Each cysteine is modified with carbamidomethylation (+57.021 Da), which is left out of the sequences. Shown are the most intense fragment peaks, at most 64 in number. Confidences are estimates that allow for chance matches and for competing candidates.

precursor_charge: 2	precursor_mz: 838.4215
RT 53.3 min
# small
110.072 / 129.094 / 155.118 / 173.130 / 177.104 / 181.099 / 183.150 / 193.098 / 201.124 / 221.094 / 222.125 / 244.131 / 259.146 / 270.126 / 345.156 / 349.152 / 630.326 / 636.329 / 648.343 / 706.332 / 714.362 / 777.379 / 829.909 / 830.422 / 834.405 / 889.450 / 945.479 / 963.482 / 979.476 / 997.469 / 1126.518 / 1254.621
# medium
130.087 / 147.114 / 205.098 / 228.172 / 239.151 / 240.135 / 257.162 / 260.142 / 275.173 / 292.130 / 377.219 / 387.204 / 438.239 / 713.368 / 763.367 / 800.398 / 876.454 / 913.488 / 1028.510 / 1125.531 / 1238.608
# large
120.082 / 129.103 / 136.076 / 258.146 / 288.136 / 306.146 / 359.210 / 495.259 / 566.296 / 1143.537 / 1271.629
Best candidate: FGTVKDDLSFAGYQK (confidence 99%)
Modifications: none; Calculated mass: 1674.8253 Da; Mass error: +1.9 ppm; Matched intensity: 83%; Cleavages seen: 13 of 14; Protein: Twinfilin-2 (TWF2, Q6IBS0); Organism: Homo sapiens; Observed mass: 1674.828 Da; Stretches of unproven order: F1-G2
Annotation: 147.114 = y(1) +K | 275.173 = y(2) +Q | 438.239 = y(3) +Y | 495.259 = y(4) +G | 566.296 = y(5) +A | 713.368 = y(6) +F | 800.398 = y(7) +S | 913.488 = y(8) +L | 1028.510 = y(9) +D | 1143.537 = y(10) +D | 1271.629 = y(11) +K | 636.329 = y(11)^2 | 205.098 = b(2) +FG | 306.146 = b(3) +T | 648.343 = b(6) +VKD | 763.367 = b(7) +D | 876.454 = b(8) +L | 963.482 = b(9) +S | 1238.608 = b(12) +FAG | 129.103 = y(1)-H2O | 130.087 = y(1)-NH3 | 257.162 = y(2)-H2O | 258.146 = y(2)-NH3 | 1125.531 = y(10)-H2O | 1126.518 = y(10)-NH3 | 1254.621 = y(11)-NH3 | 288.136 = b(3)-H2O | 387.204 = b(4)-H2O | 630.326 = b(6)-H2O | 945.479 = b(9)-H2O | 177.104 = a(2) | 829.909 = parent-NH3^2 | 173.130 = int(TV-CO) | 193.098 = int(GY-CO) | 201.124 = int(TV) | 221.094 = int(GY) | 228.172 = int(VK) | 244.131 = int(KD) | 292.130 = int(YQ) | 349.152 = int(GYQ) | 120.082 = imm(F) | 136.076 = imm(Y)

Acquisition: Sample from Homo sapiens. Fragment ions were generated by HCD.